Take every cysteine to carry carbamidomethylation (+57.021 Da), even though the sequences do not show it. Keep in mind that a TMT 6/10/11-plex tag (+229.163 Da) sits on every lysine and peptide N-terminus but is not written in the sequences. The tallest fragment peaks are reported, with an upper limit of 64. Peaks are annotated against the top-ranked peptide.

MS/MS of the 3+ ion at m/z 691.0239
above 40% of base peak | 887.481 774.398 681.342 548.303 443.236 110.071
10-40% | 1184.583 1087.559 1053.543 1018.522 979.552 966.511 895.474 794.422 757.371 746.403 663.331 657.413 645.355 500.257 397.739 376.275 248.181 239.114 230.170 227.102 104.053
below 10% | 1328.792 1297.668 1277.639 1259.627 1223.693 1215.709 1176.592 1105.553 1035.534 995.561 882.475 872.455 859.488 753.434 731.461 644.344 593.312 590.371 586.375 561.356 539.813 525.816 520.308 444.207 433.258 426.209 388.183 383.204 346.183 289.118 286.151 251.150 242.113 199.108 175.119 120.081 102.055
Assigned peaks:
y1	175.119
y4	346.183
y5	443.236
y7	681.342
y8	794.422
y9	895.474
y10	966.511
y11	1053.543
y12	1184.583
y13	1297.668
b3	548.303
b4	645.355
b5	774.398
b6	887.481
b7	1018.522
b8	1105.553
b9	1176.592
b10	1277.639
y5-NH3	426.209
y7-H2O	663.331
y11-H2O	1035.534
b5-NH3	757.371
b10-H2O	1259.627
a3	520.308
a5	746.403
a6	859.488
int(TP)	199.108
int(PE)	227.102
int(HT)	239.114
int(IH)	251.150
E immonium	102.055
M immonium	104.053
H immonium	110.071
F immonium	120.081
whole tag	230.170
Top hit: GFNPELMSATIHTPGGGR, probability 99%
Mods: only the fixed ones
Intensity explained: 72%
Cleavages seen: 12 of 17
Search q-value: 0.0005
Precursor neutral mass: 2070.050 Da
Residues whose order the peaks leave open: G1-N3, H12-T13

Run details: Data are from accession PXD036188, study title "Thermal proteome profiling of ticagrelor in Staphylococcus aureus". Sample origin: Staphylococcus aureus. Conditions of this sample: tmt mix: ticagrelor doses and temperatures (2D thermal proteome profiling). Proteolysis: trypsin. Spectra were acquired on Q Exactive.